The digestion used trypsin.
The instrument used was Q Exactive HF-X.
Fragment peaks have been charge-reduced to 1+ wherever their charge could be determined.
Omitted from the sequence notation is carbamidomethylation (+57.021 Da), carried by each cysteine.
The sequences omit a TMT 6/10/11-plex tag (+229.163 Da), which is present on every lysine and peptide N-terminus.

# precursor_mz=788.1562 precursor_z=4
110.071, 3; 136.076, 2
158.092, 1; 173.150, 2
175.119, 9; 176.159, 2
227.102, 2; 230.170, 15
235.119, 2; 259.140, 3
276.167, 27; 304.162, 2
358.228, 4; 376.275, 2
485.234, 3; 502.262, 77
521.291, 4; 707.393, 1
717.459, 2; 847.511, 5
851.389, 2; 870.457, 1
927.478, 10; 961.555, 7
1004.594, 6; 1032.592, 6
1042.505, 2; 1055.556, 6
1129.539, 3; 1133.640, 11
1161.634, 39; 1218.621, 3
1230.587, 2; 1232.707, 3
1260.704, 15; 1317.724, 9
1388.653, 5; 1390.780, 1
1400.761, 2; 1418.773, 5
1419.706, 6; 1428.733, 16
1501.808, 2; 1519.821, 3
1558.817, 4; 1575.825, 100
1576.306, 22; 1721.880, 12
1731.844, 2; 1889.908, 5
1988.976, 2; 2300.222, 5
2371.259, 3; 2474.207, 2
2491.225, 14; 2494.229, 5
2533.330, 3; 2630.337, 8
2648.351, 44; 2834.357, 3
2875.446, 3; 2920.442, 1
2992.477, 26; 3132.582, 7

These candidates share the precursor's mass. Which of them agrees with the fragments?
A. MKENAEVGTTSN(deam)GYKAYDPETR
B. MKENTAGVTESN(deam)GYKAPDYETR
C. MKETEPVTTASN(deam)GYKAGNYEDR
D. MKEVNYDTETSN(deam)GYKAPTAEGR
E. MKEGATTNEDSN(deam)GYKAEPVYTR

A, peptide MKENAEVGTTSN(deam)GYKAYDPETR. A count of matched b and y ions gives 19 for A, 10 for B, 2 for C, 2 for D and 3 for E.

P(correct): 0.98
Peak annotations: y1 175.12 | y2 276.17 | y4 502.26 | y7 851.39 | y10 1428.73 | y13 1731.84 | y15 1889.91 | y16 1988.98 | b3 847.51 | b4 961.56 | b5 1032.59 | b6 1161.63 | b7 1260.70 | b8 1317.72 | b9 1418.77 | b10 1519.82 | b12 1721.88 | b17 2533.33 | b18 2648.35 | y1-NH3 158.09 | y2-NH3 259.14 | y4-NH3 485.23 | b9-H2O 1400.76 | b10-H2O 1501.81 | b18-H2O 2630.34 | a5 1004.59 | a6 1133.64 | a7 1232.71 | a9 1390.78 | PE internal 227.10 | KAYD internal 707.39 | imm Y 136.08 | cleaved tag 230.17